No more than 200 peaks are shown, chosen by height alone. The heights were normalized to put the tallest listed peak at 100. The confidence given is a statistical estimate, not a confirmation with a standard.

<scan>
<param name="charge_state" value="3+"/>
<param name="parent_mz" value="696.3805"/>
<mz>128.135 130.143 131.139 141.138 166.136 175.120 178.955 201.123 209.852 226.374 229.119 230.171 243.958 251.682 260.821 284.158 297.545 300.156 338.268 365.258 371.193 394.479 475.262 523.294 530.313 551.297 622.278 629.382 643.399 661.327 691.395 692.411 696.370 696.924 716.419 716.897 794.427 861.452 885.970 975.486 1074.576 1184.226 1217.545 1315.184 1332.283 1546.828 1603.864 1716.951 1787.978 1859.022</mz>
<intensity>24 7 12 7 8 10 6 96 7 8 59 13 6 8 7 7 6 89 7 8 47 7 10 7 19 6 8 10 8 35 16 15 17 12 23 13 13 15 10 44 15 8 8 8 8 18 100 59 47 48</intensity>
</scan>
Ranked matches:
#1 DLAALGDK[TMT6plex]VNSLGETAQR | firm, 99%
Formula: C85[13C]4H152N25[15N]O31
Calculated mass: 2086.1221 Da
Bond coverage: 11 of 17
Source protein: Spectrin alpha chain, non-erythrocytic 1 (Sptan1, P16546)
Protein positions: 1281-1298
Observed mass: 2086.120 Da
Stretches of unproven order: D1-L2, K8-V9, S11-L12, G13-E14, T15-Q17
Fragment ions: 128.135 = reporter | 130.143 = reporter | 131.139 = reporter | 175.120 = y1+ | 201.123 = a2+ | 229.119 = b2+ | 230.171 = intact tag | 300.156 = b3+ | 371.193 = b4+ | 475.262 = y4+ | 523.294 = b6-H2O+ | 530.313 = int GDK[TMT6plex] | 629.382 = int GDK[TMT6plex]V | 643.399 = int LGDK[TMT6plex] | 661.327 = y6+ | 716.419 = y11++ | 861.452 = y8+ | 975.486 = y9+ | 1546.828 = y12+ | 1603.864 = y13+ | 1716.951 = y14+ | 1787.978 = y15+ | 1859.022 = y16+

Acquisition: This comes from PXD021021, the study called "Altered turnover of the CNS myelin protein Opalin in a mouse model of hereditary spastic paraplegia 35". Source organism: Mus musculus. Protein digestion was performed with trypsin. The measurements were made on LTQ Orbitrap Velos. Note that fragments of known charge are reported as if singly charged.